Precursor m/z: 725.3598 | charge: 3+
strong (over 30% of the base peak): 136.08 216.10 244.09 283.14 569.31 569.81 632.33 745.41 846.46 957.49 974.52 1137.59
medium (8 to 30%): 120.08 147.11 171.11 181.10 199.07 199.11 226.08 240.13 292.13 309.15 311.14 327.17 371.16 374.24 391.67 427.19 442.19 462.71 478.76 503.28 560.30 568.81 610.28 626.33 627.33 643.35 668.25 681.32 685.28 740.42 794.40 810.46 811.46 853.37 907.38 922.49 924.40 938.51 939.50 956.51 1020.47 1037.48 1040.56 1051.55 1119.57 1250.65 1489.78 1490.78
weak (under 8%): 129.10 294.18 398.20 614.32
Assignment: NEPSADAPAALYQTIEENIK (99%)
PTMs: none
Intensity explained: 52%
Bonds covered: 12 of 19
From protein: Integral membrane protein 2B (ITM2B, Q9Y287)
Location: 101-120
Organism: Homo sapiens
Precursor neutral mass: 2173.058 Da
Order not shown by the fragments: N1-E2, P3-A7, P8-A9, N18-I19
Peak identities:
129.10 y1-H2O
136.08 imm. Y
147.11 y1
216.10 a2
226.08 b2-H2O
240.13 int. APA
244.09 b2
292.13 int. YQ
371.16 int. PSAD
374.24 y3
442.19 int. PSADA
478.76 y8-H2O++
503.28 y4
632.33 y5
668.25 b7-NH3
685.28 b7
745.41 y6
846.46 y7
853.37 b9
907.38 b10-NH3
924.40 b10
956.51 y8-H2O
957.49 y8-NH3
974.52 y8
1020.47 b11-NH3
1037.48 b11
1119.57 y9-H2O
1489.78 y13
1490.78 y13 isotope

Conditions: Species sampled: Homo sapiens. Fragment ions were generated by HCD.